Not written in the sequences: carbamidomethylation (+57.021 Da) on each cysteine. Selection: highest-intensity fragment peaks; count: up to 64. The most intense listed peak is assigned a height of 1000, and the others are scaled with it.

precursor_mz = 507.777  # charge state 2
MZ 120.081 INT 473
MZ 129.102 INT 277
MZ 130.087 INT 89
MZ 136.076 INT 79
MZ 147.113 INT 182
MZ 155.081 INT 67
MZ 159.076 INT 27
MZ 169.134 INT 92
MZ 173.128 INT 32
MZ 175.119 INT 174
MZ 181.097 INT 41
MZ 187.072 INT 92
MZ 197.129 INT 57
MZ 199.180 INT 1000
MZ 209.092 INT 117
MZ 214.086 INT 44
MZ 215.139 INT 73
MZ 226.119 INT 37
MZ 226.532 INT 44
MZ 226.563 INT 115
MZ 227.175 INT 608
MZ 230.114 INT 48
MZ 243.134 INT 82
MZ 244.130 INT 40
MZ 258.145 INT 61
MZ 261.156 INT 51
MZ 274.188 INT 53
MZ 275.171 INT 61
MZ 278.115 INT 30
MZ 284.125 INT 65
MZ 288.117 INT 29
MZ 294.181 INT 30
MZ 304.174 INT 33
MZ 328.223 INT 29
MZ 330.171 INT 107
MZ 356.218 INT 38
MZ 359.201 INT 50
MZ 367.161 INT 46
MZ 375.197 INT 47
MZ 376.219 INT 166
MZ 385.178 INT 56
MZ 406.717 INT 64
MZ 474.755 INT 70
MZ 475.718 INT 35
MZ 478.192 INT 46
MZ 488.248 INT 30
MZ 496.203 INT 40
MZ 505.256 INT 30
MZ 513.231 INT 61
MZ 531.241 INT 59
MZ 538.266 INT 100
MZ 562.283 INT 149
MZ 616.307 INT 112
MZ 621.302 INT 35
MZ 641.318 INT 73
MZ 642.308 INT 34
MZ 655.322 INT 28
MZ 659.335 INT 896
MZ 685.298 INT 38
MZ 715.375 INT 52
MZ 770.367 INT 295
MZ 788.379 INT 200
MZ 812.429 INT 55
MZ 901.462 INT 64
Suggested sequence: LLEPGETQK
Confidence in the match: 0.99
Modifications: none
Calculated monoisotopic mass: 1013.5393 Da
Explained intensity: 66%
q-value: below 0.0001
Source protein: Beta-glucosidase-like glycosyl hydrolase (Ferpe_0440, H9UAN7)
Location: 661-669
Species: Fervidobacterium pennivorans
Measured neutral mass: 1013.539 Da
Residues whose order the peaks leave open: none
Explained peaks:
129.10 y1-H2O
130.09 y1-NH3
147.11 y1
155.08 int(PG)
159.08 int(GE-CO)
187.07 int(GE)
199.18 a2
215.14 int(LE-CO)
227.18 b2
230.11 int(TQ)
243.13 int(LE)
244.13 y4-H2O++
258.15 y2-NH3
275.17 y2
284.13 int(EPG)
288.12 int(GET)
328.22 a3
330.17 y6++
356.22 b3
376.22 y3
505.26 y4
513.23 int(PGETQ)
562.28 y5
642.31 y6-NH3
659.34 y6
770.37 y7-H2O
788.38 y7
901.46 y8

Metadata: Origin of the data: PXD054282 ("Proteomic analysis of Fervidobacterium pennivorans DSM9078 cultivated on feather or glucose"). The biological source of the sample is Fervidobacterium pennivorans DSM 9078. Sample details: strain: DSM 9078; genome: CP003260. enzyme=trypsin. Mass spectrometer used: Orbitrap Exploris 480.